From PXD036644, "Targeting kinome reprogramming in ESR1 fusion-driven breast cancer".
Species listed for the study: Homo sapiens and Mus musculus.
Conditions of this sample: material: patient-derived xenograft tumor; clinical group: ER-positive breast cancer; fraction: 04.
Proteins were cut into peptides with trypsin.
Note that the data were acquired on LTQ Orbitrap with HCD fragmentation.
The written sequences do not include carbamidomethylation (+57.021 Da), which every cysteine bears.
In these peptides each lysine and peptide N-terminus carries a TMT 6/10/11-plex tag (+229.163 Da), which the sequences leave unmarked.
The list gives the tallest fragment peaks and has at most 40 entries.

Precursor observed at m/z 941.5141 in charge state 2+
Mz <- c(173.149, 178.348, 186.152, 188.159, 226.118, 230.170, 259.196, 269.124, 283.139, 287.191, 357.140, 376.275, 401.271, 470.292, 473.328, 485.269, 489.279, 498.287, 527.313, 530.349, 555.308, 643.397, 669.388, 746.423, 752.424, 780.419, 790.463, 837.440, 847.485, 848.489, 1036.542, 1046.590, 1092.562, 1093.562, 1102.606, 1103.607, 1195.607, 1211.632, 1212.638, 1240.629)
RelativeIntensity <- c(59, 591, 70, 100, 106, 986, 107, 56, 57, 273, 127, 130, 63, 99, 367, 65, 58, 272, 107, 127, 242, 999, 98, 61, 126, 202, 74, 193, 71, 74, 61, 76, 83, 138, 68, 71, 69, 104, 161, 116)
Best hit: GPNGPQGPTGFP(ox)GPK (fairly confident)
Formula: C79[13C]8H134N20[15N]2O24
Error: -0.7 ppm
Bond coverage: 11 of 14
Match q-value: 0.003
Ion assignments:
  226.118 int(PQ)
  230.170 whole tag
  259.196 a1
  269.124 int(PNG)
  283.139 int(GPQ)
  287.191 b1
  376.275 y1
  470.292 a3
  473.328 y2
  498.287 b3
  527.313 a4
  530.349 y3
  555.308 b4
  643.397 y4
  752.424 a6
  780.419 b6
  790.463 y5
  837.440 b7
  847.485 y6
  848.489 y6 isotope
  1092.562 b10
  1102.606 y9
  1103.607 y9 isotope